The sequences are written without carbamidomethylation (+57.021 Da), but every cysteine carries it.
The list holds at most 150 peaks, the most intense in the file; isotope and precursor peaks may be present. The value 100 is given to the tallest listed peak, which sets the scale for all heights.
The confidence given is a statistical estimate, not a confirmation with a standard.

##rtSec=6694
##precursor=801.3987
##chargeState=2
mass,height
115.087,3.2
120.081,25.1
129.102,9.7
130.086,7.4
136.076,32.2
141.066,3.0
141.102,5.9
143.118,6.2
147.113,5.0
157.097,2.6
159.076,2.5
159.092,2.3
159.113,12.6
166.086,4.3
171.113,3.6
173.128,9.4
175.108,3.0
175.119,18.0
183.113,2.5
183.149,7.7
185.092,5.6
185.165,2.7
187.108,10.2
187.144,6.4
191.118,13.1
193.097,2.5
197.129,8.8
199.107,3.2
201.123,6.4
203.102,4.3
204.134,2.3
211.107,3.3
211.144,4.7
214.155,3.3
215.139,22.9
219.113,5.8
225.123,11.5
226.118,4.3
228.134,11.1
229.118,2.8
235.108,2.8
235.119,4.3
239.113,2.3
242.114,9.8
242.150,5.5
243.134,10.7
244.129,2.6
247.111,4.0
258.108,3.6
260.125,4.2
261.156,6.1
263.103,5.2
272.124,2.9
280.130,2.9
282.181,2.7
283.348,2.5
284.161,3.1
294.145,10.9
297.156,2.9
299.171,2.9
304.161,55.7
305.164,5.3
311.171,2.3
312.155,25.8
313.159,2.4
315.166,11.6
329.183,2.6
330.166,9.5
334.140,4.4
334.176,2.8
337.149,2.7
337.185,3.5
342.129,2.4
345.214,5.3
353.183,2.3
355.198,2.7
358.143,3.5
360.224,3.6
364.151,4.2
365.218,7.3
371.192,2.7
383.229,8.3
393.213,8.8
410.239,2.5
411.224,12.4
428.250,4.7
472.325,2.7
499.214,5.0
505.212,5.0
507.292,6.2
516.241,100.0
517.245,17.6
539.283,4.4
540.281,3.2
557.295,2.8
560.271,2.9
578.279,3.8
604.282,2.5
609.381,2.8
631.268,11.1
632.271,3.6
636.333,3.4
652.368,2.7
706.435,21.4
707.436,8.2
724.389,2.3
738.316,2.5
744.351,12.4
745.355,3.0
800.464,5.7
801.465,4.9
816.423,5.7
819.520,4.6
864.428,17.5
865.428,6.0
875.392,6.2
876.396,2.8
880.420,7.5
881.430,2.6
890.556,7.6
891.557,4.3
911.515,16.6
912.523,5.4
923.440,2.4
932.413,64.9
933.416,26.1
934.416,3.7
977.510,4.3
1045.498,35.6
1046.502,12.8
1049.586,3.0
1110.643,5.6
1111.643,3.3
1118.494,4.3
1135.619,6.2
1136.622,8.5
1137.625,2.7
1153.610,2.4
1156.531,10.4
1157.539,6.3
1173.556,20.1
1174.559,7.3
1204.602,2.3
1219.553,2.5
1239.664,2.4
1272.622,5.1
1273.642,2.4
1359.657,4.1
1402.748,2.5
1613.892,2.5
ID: ELSVQLGMLDPDER 99%
Modified residues: none
Error: +3.9 ppm
Explained intensity: 55%
Bonds covered: 11 of 13
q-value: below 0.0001
Observed mass: 1600.783 Da
Ion assignments: y1 = 175.119 | y2 = 304.161 | y4 = 516.241 | y5 = 631.268 | y6 = 744.351 | y7 = 875.392 | y8 = 932.413 | y9 = 1045.498 | y10 = 1173.556 | y11 = 1272.622 | y12 = 1359.657 | b2 = 243.134 | b3 = 330.166 | b5 = 557.295 | y4-17 = 499.214 | y10-17 = 1156.531 | y10-18(2+) = 578.279 | b2-18 = 225.123 | b3-18 = 312.155 | b4-18 = 411.224 | b5-18 = 539.283 | b6-18 = 652.368 | a2 = 215.139 | int LG-28 = 143.118 | int SV-28 = 159.113 | int LG = 171.113 | int LS-28 = 173.128 | int LS-18 = 183.113 | int SV = 187.108 | int LS = 201.123 | int QL-28 = 214.155 | int VQ = 228.134 | int LD = 229.118 | int QL = 242.150 | int SVQ-18 = 297.156 | int QLG = 299.171 | int SVQ = 315.166 | int PDE = 342.129 | int LSVQ = 428.250 | y2 M+1 = 305.164 | b3-18 M+1 = 313.159 | y4 M+1 = 517.245 | y5 M+1 = 632.271 | y6 M+1 = 745.355 | y7 M+1 = 876.396 | y8 M+1 = 933.416 | y8 M+2 = 934.416 | y9 M+1 = 1046.502 | y10-17 M+1 = 1157.539 | y10 M+1 = 1174.559

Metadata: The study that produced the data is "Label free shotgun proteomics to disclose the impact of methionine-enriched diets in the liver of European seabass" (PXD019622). The biological source of the sample is Dicentrarchus labrax. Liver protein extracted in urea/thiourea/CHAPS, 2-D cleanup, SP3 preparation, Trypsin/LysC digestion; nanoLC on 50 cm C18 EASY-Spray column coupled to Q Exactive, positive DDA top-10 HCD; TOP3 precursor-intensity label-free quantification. Sample details: material: liver; time: 85 days of feeding. Proteolytic enzyme: trypsin. Data acquired on Q Exactive.